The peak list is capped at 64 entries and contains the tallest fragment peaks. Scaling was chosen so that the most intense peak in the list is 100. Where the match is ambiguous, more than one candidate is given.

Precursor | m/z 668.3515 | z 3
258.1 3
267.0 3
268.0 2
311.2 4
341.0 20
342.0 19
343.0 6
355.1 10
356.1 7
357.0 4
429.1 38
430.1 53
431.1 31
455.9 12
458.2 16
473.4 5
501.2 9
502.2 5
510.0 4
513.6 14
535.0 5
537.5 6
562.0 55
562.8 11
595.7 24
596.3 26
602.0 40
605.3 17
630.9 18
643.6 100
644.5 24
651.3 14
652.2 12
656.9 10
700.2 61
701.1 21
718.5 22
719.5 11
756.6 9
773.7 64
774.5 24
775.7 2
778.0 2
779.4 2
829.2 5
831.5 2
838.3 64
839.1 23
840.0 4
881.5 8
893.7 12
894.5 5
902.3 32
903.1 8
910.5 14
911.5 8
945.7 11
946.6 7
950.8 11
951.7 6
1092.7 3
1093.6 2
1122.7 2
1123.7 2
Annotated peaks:
mz,ion
831.5,y7
513.6,y8++
1122.7,y9
562.0,y9++
700.2,y11++
773.7,y12++
838.3,y13++
902.3,y14++
602.0,y14+++
945.7,y15++
630.9,y15+++
458.2,b4
605.3,b5
881.5,b7
829.2,y13-H2O++
311.2,b3-H2O
643.6,y10++ or b10++
718.5,y6 or b6
Possible peptides: {"LSQEFLYPH(cam)LNFPNVK": "70%"}
Measured neutral mass: 2002.033 Da

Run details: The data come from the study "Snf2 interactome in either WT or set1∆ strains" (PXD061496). Sample organism: Saccharomyces cerevisiae. The sample: material: Snf2-GFP affinity purification; extract: GFP nanobody pull-down, in-gel trypsin digest. The protease here was trypsin. The mass spectrometer was Orbitrap Fusion. MS2 resolution: low (0.5 m/z tolerance).